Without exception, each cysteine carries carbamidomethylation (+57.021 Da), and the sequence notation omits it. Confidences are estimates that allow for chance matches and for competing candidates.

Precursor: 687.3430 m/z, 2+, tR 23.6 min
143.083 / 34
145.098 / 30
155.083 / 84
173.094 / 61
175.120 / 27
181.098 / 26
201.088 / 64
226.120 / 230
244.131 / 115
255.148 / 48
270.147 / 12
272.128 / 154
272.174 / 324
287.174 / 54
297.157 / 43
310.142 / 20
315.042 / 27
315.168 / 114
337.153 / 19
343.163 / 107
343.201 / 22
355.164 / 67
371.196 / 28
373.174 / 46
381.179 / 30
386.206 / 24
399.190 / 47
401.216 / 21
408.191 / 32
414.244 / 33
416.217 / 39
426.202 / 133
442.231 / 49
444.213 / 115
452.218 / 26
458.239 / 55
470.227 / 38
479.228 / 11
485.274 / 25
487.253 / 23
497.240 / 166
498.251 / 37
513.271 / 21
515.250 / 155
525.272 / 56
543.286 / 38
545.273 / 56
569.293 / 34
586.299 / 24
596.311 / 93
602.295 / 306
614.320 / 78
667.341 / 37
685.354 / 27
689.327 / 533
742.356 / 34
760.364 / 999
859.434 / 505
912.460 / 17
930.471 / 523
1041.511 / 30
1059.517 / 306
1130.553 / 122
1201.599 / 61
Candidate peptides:
1. ATAAEAVASGSGEPR | confident
PTMs: none
Error: +9.6 ppm
Intensity explained: 89%
Cleavages seen: 13 of 14
Protein match: Hypoxia-inducible factor 1-alpha inhibitor (HIF1AN, Q9NWT6)
Observed mass: 1372.671 Da
Fragment ions: 143.083 -> int(AA), 145.098 -> a2, 155.083 -> b2-H2O, 173.094 -> b2, 175.120 -> y1, 201.088 -> int(AE), 226.120 -> b3-H2O, 244.131 -> b3, 255.148 -> y2-NH3, 272.128 -> int(AAE), 272.174 -> y2, 287.174 -> a4, 297.157 -> b4-H2O, 315.168 -> b4, 343.163 -> int(AAEA), 371.196 -> int(AEAV), 373.174 -> int(TAAE), 401.216 -> y3, 416.217 -> a5, 426.202 -> b5-H2O, 444.213 -> b5, 458.239 -> y4, 487.253 -> a6, 497.240 -> b6-H2O, 515.250 -> b6, 545.273 -> y5, 596.311 -> b7-H2O, 602.295 -> y6, 614.320 -> b7, 667.341 -> b8-H2O, 685.354 -> b8, 689.327 -> y7, 742.356 -> y8-H2O, 760.364 -> y8, 859.434 -> y9, 912.460 -> y10-H2O, 930.471 -> y10, 1041.511 -> y11-H2O, 1059.517 -> y11, 1130.553 -> y12, 1201.599 -> y13

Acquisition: Sample source (organism): Homo sapiens. Note that fragmentation was by HCD.